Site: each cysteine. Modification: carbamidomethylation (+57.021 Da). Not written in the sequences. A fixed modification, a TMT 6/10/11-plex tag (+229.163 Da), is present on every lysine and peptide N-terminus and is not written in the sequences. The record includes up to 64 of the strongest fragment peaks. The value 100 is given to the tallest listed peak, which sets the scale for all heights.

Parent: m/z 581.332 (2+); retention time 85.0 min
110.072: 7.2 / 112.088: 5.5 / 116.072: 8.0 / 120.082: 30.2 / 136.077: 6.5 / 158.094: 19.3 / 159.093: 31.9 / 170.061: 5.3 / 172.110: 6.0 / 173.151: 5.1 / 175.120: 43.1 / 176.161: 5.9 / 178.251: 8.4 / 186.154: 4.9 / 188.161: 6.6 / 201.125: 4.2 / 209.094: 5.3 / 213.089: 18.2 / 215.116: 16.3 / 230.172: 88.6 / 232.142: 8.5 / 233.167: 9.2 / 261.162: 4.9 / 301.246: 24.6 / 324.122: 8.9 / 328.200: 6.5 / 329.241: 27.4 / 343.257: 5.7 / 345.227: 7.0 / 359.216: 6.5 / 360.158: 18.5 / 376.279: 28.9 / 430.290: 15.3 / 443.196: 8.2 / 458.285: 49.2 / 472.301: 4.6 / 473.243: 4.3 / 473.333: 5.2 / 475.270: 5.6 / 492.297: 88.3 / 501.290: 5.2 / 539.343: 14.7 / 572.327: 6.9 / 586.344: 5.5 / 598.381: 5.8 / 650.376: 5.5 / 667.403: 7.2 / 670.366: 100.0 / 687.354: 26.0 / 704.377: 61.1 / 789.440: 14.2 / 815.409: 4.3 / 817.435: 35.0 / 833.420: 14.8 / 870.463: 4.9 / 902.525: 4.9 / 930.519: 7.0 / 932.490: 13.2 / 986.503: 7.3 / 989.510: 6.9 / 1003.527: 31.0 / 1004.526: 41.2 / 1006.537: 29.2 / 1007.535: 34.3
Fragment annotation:
175.120 → y1
232.142 → y2
345.227 → y3
492.297 → y4
704.377 → y6
833.420 → y7
329.241 → b1
458.285 → b2
670.366 → b4
817.435 → b5
930.519 → b6
158.094 → y1-NH3
215.116 → y2-NH3
328.200 → y3-NH3
475.270 → y4-NH3
687.354 → y6-NH3
815.409 → y7-H2O
301.246 → a1
430.290 → a2
789.440 → a5
902.525 → a6
572.327 → precursor-H2O++
213.089 → PD internal
233.167 → FL-CO internal
261.162 → FL internal
360.158 → PDF internal
473.243 → PDFL internal
112.088 → imm R-NH3
120.082 → imm F
230.172 → cleaved tag
Best candidate: VEPDFLGR, probability 99%
PTMs: only the fixed ones
Formula: C50[13C]4H85N12[15N]O15
Theoretical neutral mass: 1160.6393 Da
Protein match: Major facilitator superfamily MFS_1 (Dhaf_1114, B8FZV0)
Residues: 340-347
Organism: Desulfitobacterium hafniense
Residues the ladder does not order: P3-D4

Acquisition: Taxon: Desulfitobacterium hafniense DCB-2. Sample details: strain: DCB-2; material: cells; extract: OFF-Gel peptide fraction; fraction: 01. Protease: trypsin. Spectra were recorded on Orbitrap Fusion Lumos using HCD fragmentation.